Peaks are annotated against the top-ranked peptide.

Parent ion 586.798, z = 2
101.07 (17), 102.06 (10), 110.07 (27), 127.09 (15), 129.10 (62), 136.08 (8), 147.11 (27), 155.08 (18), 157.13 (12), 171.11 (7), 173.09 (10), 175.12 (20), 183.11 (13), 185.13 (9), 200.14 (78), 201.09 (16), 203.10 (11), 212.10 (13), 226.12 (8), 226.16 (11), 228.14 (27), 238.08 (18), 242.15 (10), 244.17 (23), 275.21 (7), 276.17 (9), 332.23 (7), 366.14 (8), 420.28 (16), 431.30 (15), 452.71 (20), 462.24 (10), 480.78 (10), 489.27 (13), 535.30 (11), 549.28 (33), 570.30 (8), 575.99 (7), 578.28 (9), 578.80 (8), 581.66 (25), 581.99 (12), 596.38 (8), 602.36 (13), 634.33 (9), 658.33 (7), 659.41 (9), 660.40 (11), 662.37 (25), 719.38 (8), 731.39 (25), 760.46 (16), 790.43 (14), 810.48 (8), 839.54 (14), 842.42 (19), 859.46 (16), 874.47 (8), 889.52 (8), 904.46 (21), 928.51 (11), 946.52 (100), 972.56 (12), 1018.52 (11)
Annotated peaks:
| m/z | ion |
|---|---|
| 175.12 | y1+ +R |
| 276.17 | y2+ +T |
| 462.24 | y3+ +W |
| 549.28 | y4+ +S |
| 662.37 | y5+ +L |
| 790.43 | y6+ +Q |
| 904.46 | y7+ +N |
| 1018.52 | y8+ +N |
| 155.08 | b2+ +GP |
| 366.14 | b4-NH3+ |
| 127.09 | a2+ |
| 578.28 | p-NH3++ |
| 101.07 | Imm-Q |
Peptide matches:
#1 GPNNQLSWTR: secure, 99%
Modifications: none
Elemental formula: C50H77N17O16
Monoisotopic mass: 1171.5734 Da
Backbone bonds with an ion: 8 of 9
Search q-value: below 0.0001
Species: Acididesulfobacillus acetoxydans
Neutral mass: 1171.581 Da

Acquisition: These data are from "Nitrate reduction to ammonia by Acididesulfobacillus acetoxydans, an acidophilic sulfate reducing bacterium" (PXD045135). The sample under study is from Acididesulfobacillus acetoxydans. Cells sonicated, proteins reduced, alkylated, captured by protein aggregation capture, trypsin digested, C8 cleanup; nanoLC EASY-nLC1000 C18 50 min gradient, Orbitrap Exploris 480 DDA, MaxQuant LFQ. The enzyme used for digestion was trypsin. Fragmentation: HCD; instrument: Orbitrap Exploris 480.